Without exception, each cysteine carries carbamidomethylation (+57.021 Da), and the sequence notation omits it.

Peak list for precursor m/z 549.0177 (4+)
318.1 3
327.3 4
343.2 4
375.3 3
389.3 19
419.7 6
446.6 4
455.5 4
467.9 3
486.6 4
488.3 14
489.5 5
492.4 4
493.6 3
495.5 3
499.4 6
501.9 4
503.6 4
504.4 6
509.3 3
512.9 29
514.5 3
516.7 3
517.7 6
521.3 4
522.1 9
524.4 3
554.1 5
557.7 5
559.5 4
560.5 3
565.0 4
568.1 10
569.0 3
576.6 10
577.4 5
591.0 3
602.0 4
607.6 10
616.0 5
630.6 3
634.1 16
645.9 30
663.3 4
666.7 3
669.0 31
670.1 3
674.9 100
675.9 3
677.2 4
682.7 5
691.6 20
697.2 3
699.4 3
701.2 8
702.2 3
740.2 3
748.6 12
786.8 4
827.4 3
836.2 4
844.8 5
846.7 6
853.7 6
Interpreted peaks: 674.9 y(17) 3+; 645.9 y(16) 3+; 691.6 y(11) 2+; 389.3 y(3); 634.1 y(10) 2+; 488.3 y(4); 748.6 y(12) 2+; 607.6 y(15) 3+; 489.5 y(4) 13C
Suggested sequence: GNSDKPVNDNQWHNVVVS(+27.99)R [0.85] / anything else [0.15]
Calculated monoisotopic mass: 2192.0359 Da
Precursor mass error: +2.6 ppm
Explained intensity: 44%
Backbone bonds with an ion: 8 of 18
Neutral mass: 2192.042 Da
Residues the ladder does not order: G1-N2, K5-V7, N10-V15, V17-R19

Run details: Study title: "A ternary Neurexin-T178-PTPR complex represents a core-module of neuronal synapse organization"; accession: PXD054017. The study's record names Mus musculus and Rattus norvegicus. Recorded for this sample: material: brain membrane fraction; treatment: affinity purification with anti-NRX1-3; method: Orbitrap Elite, CID top10. Protease for the digest: trypsin. The fragmentation method was CID. Fragment masses are of low resolution, good to about 0.5 m/z.